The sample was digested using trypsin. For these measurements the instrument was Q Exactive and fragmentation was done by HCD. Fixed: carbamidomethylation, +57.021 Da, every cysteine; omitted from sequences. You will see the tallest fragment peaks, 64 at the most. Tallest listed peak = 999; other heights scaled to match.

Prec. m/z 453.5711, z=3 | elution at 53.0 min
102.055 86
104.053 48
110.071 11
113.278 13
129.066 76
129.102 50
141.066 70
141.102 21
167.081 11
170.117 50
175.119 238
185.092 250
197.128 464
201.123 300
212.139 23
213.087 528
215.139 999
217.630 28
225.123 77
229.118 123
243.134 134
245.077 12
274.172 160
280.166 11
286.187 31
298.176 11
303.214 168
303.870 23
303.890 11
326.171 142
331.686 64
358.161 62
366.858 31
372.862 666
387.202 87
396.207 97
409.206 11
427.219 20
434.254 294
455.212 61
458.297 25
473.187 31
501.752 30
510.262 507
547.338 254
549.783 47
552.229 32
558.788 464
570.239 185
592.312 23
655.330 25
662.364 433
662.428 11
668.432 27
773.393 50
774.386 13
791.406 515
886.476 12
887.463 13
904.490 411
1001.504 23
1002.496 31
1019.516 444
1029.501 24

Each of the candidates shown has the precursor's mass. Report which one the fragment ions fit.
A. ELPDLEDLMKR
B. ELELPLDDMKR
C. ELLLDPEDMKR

Best fit: A
Counting the matched b and y ions gives 16 for A, 6 for B and 6 for C.

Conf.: 99%
Explained peaks:
215.139 a2
372.862 y9 3+
213.087 internal PD
791.406 y6
510.262 y8 2+
558.788 y9 2+
1019.516 y8
662.364 y5
904.490 y7
201.123 internal DL-CO
434.254 y3
547.338 y4
185.092 internal PD-CO
175.119 y1
570.239 internal PDLED
303.214 y2
274.172 y4 2+
326.171 internal LPD
243.134 b2
229.118 internal DL
396.207 y6 2+
387.202 y6-H2O 2+
102.055 a1
225.123 b2-H2O
331.686 y5 2+
358.161 internal DLE
455.212 b4
773.393 y6-H2O
104.053 imm(M)
549.783 y9-H2O 2+
1002.496 y8-NH3
286.187 y2-NH3
473.187 internal DLED
501.752 y8-NH3 2+
217.630 y3 2+
1001.504 y8-H2O
427.219 a4
887.463 y7-NH3
774.386 y6-NH3
245.077 internal ED
886.476 y7-H2O